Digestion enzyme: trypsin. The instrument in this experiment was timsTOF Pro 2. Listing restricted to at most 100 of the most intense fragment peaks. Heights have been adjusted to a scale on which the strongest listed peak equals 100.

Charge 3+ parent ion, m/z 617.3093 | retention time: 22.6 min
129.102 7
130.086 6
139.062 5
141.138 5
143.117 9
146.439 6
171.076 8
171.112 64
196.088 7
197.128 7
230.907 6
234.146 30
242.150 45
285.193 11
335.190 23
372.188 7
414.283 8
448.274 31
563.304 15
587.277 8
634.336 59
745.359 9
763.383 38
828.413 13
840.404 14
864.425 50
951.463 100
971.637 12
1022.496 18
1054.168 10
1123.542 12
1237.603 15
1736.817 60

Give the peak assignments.
951.46  y9+
171.11  b2+
1736.82  y18+
634.34  y6+
864.43  y8+
242.15  b3+
763.38  y7+
448.27  y4+
234.15  y2+
335.19  y3+
1022.50  y10+
563.30  y5+
1237.60  y12+
840.40  y17++
828.41  b9+
1123.54  y11+
143.12  a2+
745.36  y7-H2O+
129.10  y1-H2O+
372.19  internal AGDK
130.09  y1-NH3+

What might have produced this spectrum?
IGAAGDKNTASTEADLTSK (prob. 99%)